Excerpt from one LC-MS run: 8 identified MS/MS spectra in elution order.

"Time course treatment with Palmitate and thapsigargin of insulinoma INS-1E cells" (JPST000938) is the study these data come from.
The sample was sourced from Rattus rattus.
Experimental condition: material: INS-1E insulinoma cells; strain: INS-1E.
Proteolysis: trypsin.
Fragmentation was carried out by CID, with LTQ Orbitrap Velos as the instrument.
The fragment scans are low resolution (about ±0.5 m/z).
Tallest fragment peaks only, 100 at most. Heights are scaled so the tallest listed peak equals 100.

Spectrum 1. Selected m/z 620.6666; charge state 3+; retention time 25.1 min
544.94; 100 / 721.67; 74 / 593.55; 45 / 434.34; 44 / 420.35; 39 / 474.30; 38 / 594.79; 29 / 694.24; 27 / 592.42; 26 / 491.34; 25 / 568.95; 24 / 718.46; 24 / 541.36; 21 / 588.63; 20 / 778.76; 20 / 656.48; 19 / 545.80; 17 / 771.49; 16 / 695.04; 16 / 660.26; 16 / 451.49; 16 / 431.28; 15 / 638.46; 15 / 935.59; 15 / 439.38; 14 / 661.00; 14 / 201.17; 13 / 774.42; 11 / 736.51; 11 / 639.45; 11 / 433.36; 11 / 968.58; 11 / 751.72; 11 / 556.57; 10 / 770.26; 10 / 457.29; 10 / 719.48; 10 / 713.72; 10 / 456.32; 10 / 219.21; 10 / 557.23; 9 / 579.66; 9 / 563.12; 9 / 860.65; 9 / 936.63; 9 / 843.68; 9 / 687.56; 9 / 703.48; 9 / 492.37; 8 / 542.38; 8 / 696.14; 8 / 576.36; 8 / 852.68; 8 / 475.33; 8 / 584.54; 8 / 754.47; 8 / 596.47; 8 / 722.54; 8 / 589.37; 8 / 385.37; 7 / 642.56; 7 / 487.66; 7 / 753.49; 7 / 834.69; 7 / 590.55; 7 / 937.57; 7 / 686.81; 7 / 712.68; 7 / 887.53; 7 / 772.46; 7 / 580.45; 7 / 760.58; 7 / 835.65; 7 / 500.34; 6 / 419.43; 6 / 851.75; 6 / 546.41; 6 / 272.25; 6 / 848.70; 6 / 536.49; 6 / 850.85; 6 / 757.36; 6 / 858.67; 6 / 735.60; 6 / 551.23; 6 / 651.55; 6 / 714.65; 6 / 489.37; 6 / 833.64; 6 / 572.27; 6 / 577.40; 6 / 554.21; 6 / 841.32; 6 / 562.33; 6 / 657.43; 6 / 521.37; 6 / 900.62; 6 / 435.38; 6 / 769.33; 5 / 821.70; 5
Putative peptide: [iTRAQ8plex]-ESSLRPDDDRIPR [high, 99%]
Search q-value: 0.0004
Ions assigned: 272.25 [y2]; 385.37 [y3]; 434.34 [b1]; 435.38 [b1 M+1]; 439.38 [b5^2]; 521.37 [b2]; 541.36 [y4]; 542.38 [y4 M+1]; 638.46 [y5-H2O]; 656.48 [y5]; 657.43 [y5 M+1]; 703.48 [b4-H2O]; 721.67 [b4]; 722.54 [b4 M+1]; 753.49 [y6-H2O]; 771.49 [y6]; 772.46 [y6 M+1]; 843.68 [b12^2]

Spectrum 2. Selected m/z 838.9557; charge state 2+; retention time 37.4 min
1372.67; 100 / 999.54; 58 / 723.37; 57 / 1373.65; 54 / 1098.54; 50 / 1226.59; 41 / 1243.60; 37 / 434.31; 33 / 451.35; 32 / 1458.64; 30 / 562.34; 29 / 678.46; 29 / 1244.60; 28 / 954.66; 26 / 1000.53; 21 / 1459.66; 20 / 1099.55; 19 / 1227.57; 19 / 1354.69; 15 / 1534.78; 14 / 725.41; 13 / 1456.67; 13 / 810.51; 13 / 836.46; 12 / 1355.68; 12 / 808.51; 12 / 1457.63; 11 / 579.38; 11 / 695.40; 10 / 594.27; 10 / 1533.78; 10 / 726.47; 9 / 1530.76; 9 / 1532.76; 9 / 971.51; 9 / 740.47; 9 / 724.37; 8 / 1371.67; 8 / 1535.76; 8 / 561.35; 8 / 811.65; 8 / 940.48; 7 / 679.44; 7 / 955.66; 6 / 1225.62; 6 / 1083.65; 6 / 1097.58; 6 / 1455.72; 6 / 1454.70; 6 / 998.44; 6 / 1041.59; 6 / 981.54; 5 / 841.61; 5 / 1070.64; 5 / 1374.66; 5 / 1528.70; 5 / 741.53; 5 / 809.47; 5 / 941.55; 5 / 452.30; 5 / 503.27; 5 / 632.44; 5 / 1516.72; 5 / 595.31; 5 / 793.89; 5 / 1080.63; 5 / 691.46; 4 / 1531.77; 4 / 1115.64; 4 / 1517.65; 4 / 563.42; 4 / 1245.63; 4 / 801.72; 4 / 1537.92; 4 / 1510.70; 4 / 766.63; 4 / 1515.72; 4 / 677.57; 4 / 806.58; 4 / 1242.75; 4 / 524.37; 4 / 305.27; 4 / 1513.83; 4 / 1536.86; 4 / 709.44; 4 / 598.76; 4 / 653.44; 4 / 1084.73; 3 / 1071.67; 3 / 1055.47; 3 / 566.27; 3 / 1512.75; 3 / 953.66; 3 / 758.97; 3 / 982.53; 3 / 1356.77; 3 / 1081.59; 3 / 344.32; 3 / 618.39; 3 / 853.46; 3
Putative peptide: [iTRAQ8plex]-EC[Carbamidomethyl]ELYVQK[iTRAQ8plex] [high, 99%]
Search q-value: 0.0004
Ions assigned: 434.31 [b1]; 451.35 [y1]; 452.30 [y1 M+1]; 561.35 [y2-H2O]; 562.34 [y2-NH3]; 563.42 [y2-NH3 M+1]; 566.27 [a2]; 579.38 [y2]; 594.27 [b2]; 595.31 [b2 M+1]; 678.46 [y3]; 679.44 [y3 M+1]; 695.40 [a3]; 723.37 [b3]; 724.37 [b3 M+1]; 836.46 [b4]; 841.61 [y4]; 954.66 [y5]; 955.66 [y5 M+1]; 971.51 [a5]; 981.54 [b5-H2O]; 982.53 [b5-H2O M+1]; 999.54 [b5]; 1000.53 [b5 M+1]; 1080.63 [b6-H2O]; 1081.59 [b6-H2O M+1]; 1083.65 [y6]; 1084.73 [y6 M+1]; 1098.54 [b6]; 1099.55 [b6 M+1]; 1225.62 [y7-H2O]; 1226.59 [b7]; 1227.57 [b7 M+1]; 1243.60 [y7]; 1244.60 [y7 M+1]

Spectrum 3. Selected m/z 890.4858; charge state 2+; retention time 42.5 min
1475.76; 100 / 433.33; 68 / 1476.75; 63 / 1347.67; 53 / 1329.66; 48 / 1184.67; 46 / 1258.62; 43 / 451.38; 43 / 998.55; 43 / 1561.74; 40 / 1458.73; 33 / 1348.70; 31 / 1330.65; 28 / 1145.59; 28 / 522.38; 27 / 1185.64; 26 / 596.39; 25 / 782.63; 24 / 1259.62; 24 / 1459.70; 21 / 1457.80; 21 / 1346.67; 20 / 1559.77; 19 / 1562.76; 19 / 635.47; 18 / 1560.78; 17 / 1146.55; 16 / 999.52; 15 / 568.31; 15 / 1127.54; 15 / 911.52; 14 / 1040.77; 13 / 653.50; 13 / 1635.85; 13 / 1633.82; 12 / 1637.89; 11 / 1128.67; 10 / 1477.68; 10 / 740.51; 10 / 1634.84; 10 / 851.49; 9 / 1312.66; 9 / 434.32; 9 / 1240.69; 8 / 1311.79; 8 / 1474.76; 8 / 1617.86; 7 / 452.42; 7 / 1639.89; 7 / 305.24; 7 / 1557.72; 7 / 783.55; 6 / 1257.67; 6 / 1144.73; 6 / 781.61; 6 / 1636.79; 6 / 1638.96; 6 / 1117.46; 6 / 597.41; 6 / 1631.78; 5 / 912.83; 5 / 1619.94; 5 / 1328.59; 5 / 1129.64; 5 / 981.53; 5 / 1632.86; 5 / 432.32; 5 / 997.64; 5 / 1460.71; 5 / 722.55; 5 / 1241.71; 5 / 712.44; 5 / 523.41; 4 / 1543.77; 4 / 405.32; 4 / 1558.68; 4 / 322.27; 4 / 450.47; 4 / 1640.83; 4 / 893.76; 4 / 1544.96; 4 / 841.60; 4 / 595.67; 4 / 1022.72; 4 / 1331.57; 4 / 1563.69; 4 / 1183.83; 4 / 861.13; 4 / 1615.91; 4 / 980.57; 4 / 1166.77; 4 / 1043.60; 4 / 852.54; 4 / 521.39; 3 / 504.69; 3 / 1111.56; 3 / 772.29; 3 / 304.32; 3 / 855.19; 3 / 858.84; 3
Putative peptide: [iTRAQ8plex]-QYGSEEFLAK[iTRAQ8plex] [high, 99%]
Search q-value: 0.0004
Ions assigned: 405.32 [a1]; 433.33 [b1]; 451.38 [y1]; 452.42 [y1 M+1]; 522.38 [y2]; 523.41 [y2 M+1]; 568.31 [a2]; 596.39 [b2]; 597.41 [b2 M+1]; 635.47 [y3]; 653.50 [b3]; 712.44 [a4]; 722.55 [b4-H2O]; 740.51 [b4]; 782.63 [y4]; 783.55 [y4 M+1]; 851.49 [b5-H2O]; 911.52 [y5]; 980.57 [b6-H2O]; 981.53 [b6-NH3]; 998.55 [b6]; 999.52 [b6 M+1]; 1022.72 [y6-H2O]; 1040.77 [y6]; 1127.54 [b7-H2O or y7]; 1145.59 [b7]; 1146.55 [b7 M+1]; 1166.77 [y8-H2O]; 1184.67 [y8]; 1185.64 [y8 M+1]; 1240.69 [b8-H2O]; 1258.62 [b8]; 1259.62 [b8 M+1]; 1311.79 [b9-H2O]; 1312.66 [b9-NH3]; 1329.66 [b9]; 1330.65 [b9 M+1]; 1347.67 [y9]; 1348.70 [y9 M+1]

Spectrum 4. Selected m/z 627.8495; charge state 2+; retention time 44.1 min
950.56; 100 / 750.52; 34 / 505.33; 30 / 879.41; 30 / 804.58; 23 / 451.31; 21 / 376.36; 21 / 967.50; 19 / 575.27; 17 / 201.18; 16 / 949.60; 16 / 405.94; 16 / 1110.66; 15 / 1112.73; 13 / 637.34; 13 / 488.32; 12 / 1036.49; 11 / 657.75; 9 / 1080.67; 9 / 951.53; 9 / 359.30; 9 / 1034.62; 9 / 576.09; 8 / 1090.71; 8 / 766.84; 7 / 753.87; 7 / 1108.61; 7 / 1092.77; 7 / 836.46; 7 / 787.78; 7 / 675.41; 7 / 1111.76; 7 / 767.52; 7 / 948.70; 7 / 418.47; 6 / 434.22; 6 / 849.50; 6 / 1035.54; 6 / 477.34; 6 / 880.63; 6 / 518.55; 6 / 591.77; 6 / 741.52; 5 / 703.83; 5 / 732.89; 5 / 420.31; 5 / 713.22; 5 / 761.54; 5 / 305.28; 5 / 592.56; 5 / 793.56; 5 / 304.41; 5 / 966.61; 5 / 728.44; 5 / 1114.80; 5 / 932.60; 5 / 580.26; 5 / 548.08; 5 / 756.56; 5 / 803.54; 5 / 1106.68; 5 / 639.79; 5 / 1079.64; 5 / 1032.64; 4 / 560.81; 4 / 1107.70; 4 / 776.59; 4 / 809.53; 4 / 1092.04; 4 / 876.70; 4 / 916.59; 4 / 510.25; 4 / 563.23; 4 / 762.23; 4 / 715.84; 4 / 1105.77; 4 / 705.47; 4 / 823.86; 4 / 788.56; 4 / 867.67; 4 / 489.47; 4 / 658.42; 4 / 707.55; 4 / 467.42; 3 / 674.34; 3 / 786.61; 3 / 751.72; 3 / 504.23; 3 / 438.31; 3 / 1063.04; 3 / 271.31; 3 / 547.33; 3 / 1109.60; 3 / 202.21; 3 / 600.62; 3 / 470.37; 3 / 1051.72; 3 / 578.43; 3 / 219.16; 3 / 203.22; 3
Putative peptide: [iTRAQ8plex]-AELGEYIR [fairly high, 95%]
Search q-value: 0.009
Ions assigned: 376.36 [b1]; 451.31 [y3]; 477.34 [a2]; 488.32 [b2-NH3]; 489.47 [b2-NH3 M+1]; 505.33 [b2]; 580.26 [y4]; 637.34 [y5]; 675.41 [b4]; 750.52 [y6]; 751.72 [y6 M+1]; 804.58 [b5]; 879.41 [y7]; 949.60 [b6-H2O]; 967.50 [b6]; 1080.67 [b7]

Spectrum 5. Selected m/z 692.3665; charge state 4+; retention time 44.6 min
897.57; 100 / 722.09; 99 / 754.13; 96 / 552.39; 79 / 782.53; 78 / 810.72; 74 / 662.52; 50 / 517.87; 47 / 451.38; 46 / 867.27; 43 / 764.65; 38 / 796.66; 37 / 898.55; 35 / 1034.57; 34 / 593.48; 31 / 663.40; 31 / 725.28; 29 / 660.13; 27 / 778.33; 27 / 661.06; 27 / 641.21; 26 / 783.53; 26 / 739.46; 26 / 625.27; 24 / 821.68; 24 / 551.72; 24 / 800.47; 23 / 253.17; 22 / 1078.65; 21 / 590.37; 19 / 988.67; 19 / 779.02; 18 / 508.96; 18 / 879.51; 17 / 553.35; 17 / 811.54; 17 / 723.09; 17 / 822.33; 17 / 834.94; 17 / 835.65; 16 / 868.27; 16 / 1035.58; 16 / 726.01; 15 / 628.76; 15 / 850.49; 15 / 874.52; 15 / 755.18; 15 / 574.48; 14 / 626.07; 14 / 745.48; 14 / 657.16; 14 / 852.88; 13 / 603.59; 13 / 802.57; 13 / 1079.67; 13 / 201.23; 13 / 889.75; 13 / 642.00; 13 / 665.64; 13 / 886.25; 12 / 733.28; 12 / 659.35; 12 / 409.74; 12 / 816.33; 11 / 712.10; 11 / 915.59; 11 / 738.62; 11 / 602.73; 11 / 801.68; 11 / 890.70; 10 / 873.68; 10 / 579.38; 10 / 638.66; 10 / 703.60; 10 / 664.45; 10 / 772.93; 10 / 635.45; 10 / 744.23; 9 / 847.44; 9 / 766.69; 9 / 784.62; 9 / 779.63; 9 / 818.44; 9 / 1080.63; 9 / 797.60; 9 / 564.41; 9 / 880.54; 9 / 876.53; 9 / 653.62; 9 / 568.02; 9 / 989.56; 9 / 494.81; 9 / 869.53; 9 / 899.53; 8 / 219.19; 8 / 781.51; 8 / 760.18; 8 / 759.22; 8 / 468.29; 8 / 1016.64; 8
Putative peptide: [iTRAQ8plex]-ERVEAVNM[Oxidation]AEGIIHDTETK[iTRAQ8plex] [high, 99%]
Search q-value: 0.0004
Ions assigned: 409.74 [b4^2]; 451.38 [y1]; 494.81 [b6^2]; 517.87 [y6^2]; 552.39 [y2]; 553.35 [y2 M+1]; 590.37 [b2]; 659.35 [y9^2]; 662.52 [b15^3]; 754.13 [b11^2]; 782.53 [y4]; 783.53 [y4 M+1]; 800.47 [b4-H2O]; 810.72 [b12^2]; 818.44 [b4]; 867.27 [b13^2]; 879.51 [y5-H2O]; 897.57 [y5]; 898.55 [y5 M+1]; 988.67 [b6]; 989.56 [b6 M+1]; 1034.57 [y6]; 1035.58 [y6 M+1]

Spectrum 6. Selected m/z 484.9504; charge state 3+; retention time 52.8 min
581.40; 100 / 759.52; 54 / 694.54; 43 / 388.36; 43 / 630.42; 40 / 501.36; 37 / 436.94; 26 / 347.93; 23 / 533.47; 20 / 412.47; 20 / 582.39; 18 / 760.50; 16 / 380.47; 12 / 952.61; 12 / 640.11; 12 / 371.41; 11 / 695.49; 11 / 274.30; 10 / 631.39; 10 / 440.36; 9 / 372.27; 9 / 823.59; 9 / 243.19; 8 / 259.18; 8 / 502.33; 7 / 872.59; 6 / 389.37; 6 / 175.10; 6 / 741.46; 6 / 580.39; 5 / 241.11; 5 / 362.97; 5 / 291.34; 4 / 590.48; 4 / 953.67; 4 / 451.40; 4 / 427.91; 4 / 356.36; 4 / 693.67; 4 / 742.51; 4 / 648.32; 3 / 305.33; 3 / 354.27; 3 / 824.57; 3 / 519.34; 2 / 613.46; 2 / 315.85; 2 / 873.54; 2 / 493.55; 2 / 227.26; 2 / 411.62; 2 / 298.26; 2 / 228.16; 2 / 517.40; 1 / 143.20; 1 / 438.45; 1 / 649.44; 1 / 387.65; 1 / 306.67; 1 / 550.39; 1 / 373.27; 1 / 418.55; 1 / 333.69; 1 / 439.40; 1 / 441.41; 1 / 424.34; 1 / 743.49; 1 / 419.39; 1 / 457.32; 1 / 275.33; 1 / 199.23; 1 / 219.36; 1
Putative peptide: [iTRAQ8plex]-YIIEELNVR [high, 99%]
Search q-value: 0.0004
Ions assigned: 175.10 [y1]; 274.30 [y2]; 315.85 [y5^2]; 347.93 [b3^2]; 371.41 [y6-H2O^2 or y3-NH3]; 380.47 [y6^2]; 388.36 [y3]; 389.37 [y3 M+1]; 412.47 [b4^2]; 427.91 [y7-H2O^2]; 436.94 [y7^2]; 440.36 [a1]; 493.55 [y8^2]; 501.36 [y4]; 502.33 [y4 M+1]; 533.47 [b6^2]; 581.40 [b2]; 582.39 [b2 M+1]; 590.48 [b7^2]; 613.46 [y5-NH3]; 630.42 [y5]; 631.39 [y5 M+1]; 640.11 [b8^2]; 694.54 [b3]; 695.49 [b3 M+1]; 741.46 [y6-H2O]; 759.52 [y6]; 760.50 [y6 M+1]; 823.59 [b4]; 824.57 [b4 M+1]; 872.59 [y7]; 873.54 [y7 M+1]; 952.61 [b5]; 953.67 [b5 M+1]

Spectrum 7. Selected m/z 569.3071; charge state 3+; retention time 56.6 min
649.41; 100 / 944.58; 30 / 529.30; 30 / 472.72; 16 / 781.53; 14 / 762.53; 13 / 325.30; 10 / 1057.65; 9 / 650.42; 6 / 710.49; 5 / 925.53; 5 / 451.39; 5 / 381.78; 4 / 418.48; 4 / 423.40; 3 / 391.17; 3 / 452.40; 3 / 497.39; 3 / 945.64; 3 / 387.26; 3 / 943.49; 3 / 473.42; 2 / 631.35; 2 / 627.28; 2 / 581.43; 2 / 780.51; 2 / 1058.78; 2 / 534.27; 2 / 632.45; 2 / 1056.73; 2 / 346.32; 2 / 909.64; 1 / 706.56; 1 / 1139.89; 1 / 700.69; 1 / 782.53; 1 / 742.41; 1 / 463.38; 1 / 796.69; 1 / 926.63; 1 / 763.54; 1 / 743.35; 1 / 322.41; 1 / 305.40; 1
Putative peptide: [iTRAQ8plex]-LYEAYLPETFR [high, 99%]
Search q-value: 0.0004
Ions assigned: 325.30 [y5^2]; 381.78 [y6^2]; 418.48 [b1]; 423.40 [y3]; 472.72 [b5^2]; 529.30 [b6^2]; 581.43 [b2]; 631.35 [y5-H2O]; 649.41 [y5]; 650.42 [y5 M+1]; 710.49 [b3]; 762.53 [y6]; 781.53 [b4]; 782.53 [b4 M+1]; 925.53 [y7]; 926.63 [y7 M+1]; 944.58 [b5]; 945.64 [b5 M+1]; 1057.65 [b6]; 1058.78 [b6 M+1]

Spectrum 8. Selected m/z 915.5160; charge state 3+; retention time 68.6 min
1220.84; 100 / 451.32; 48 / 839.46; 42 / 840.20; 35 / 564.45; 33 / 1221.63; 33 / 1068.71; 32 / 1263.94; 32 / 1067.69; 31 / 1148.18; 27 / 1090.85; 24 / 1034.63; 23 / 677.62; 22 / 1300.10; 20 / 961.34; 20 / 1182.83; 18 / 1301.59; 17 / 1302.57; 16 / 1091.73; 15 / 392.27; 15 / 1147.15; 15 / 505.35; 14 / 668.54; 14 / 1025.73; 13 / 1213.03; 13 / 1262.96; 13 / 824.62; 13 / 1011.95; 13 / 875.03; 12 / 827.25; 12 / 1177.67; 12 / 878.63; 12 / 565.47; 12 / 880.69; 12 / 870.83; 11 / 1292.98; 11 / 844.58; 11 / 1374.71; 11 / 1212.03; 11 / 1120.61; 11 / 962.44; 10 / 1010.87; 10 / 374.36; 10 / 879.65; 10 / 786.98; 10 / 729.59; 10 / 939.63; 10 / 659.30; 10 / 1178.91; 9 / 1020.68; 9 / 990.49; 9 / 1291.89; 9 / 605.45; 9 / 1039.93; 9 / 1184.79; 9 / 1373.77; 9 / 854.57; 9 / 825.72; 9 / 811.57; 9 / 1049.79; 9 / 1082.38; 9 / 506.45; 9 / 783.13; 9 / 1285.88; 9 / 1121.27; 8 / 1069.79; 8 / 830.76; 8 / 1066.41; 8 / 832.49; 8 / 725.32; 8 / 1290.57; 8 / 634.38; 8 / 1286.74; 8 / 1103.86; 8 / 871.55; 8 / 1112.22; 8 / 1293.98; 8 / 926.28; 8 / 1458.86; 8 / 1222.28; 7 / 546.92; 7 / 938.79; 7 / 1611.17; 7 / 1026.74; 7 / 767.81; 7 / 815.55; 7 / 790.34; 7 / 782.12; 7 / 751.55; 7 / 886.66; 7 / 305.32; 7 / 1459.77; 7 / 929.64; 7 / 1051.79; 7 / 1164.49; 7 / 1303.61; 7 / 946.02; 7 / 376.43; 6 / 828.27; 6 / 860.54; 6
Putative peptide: [iTRAQ8plex]-SIYGEK[iTRAQ8plex]FEDENFILK[iTRAQ8plex] [high, 99%]
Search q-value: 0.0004
Ions assigned: 392.27 [b1]; 451.32 [y1]; 505.35 [b2]; 564.45 [y2]; 565.47 [y2 M+1]; 668.54 [b3]; 677.62 [y3]; 725.32 [b4]; 782.12 [b8^2]; 824.62 [y4]; 825.72 [y4 M+1]; 839.46 [b9^2]; 854.57 [b5]; 938.79 [y5]; 946.02 [y10^2]; 961.34 [b11^2]; 1010.87 [y11^2]; 1025.73 [b12-H2O^2]; 1034.63 [b12^2]; 1067.69 [y6]; 1120.61 [y13^2]; 1182.83 [y7]; 1458.86 [y9]; 1459.77 [y9 M+1]